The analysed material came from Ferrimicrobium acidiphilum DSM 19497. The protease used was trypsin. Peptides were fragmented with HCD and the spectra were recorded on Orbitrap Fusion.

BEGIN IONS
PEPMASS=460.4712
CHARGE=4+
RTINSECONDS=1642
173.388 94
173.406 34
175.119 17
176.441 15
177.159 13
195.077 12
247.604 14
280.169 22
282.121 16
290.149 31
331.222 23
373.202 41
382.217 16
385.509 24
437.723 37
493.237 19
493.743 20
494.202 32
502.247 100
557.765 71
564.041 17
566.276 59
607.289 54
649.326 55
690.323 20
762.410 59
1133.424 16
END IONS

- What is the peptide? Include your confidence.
  GSHPDLTQEEADLDRR [confident]

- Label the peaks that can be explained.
  175.12 -> y1+ | 331.22 -> y2+ | 280.17 -> y4++ | 373.20 -> y6++ | 437.72 -> y7++ | 502.25 -> y8++ | 566.28 -> y9++ | 282.12 -> b3+ | 494.20 -> b5+ | 247.60 -> b5++ | 607.29 -> b6+ | 493.24 -> y8-H2O++ | 557.77 -> y9-NH3++ | 690.32 -> b7-H2O+ | 493.74 -> y8-H2O++ isotope

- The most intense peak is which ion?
  m/z 502.247 = y8++; the last 8 residues (EEADLDRR), charge 2+.

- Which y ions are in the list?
  y1, y2, y4, y6, y7, y8 and y9.

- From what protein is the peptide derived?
  Copper-sensing transcriptional repressor CsoR (csoR, A0A0D8FYY4), residues 20 to 35.

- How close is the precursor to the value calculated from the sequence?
  The m/z should be 460.4711 in theory, so the error is +0.1 ppm.